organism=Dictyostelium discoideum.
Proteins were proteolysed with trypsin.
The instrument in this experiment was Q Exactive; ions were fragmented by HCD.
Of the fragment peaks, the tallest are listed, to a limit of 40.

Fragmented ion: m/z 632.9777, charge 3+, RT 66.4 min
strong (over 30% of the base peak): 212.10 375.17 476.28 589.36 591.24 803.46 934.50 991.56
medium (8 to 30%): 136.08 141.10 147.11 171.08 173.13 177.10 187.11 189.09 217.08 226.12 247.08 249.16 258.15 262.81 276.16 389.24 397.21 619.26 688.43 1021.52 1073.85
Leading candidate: TDPNYPAGFMDVISIEK
Certainty: firm, 99%
Also possible: none in contention
Precursor mass error: +7.2 ppm
Explained intensity: 77%
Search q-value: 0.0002
Source protein: Small ribosomal subunit protein eS4 (rps4, P51405)
Position in protein: 78-94
Species: Dictyostelium discoideum
Observed mass: 1895.911 Da
Annotated peaks: 136.08 immonium Y; 147.11 y1; 189.09 a2; 212.10 PN internal; 217.08 b2; 226.12 PAG internal; 247.08 MD internal; 258.15 y2-H2O; 276.16 y2; 375.17 PNY internal; 389.24 y3; 476.28 y4; 589.36 y5; 591.24 b5; 619.26 PAGFMD internal; 688.43 y6; 803.46 y7; 934.50 y8